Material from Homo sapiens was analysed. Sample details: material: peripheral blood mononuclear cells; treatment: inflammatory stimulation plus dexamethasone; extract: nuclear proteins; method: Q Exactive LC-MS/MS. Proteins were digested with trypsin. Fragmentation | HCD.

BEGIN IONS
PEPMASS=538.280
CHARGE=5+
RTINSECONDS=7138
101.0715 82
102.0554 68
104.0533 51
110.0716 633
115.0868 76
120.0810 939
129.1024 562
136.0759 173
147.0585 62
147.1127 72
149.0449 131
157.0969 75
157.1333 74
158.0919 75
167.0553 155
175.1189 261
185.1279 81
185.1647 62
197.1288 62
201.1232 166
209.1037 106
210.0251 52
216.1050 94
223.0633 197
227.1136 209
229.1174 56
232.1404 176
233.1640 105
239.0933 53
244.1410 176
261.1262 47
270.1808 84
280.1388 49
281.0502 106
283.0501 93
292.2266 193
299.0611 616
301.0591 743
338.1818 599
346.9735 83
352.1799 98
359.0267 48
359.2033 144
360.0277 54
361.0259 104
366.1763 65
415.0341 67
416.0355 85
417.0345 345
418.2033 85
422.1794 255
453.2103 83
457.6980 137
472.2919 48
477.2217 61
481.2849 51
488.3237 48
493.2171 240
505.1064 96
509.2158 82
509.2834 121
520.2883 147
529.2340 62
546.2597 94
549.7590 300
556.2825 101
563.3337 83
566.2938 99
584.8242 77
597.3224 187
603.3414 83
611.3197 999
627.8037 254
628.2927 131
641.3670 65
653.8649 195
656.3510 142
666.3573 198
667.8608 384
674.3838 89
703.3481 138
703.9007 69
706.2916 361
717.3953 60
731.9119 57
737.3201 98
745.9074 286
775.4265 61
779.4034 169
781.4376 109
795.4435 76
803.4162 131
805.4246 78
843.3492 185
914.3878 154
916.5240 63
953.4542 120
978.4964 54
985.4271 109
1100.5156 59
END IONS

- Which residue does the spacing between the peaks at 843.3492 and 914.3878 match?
  gap=71.0386; residue=alanine (A); residue mass=71.0371

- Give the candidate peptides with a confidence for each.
  SRPPLDNRVGELVGVLAAHC[Carbamidomethyl]QGEGR
Confidence: 0.99
Also possible: none

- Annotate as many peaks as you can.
  y1	175.1189
y2	232.1404
y4	418.2033
y5	546.2597
y6	706.2916
y7	843.3492
y7^2	422.1794
y8	914.3878
y8^2	457.6980
y9	985.4271
y9^2	493.2171
y10^2	549.7590
y12^2	627.8037
b2	244.1410
b6	666.3573
b11^2	611.3197
b12^2	667.8608
b13^2	717.3953
b14^2	745.9074
b15^2	795.4435
y1-NH3	158.0919
y5-NH3	529.2340
b2-NH3	227.1136
b9-H2O^2	509.2834
LVG internal	270.1808
AAH internal	280.1388
Q immonium	101.0715
E immonium	102.0554
H immonium	110.0716

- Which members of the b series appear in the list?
  b2, b6, b11, b12, b13, b14 and b15.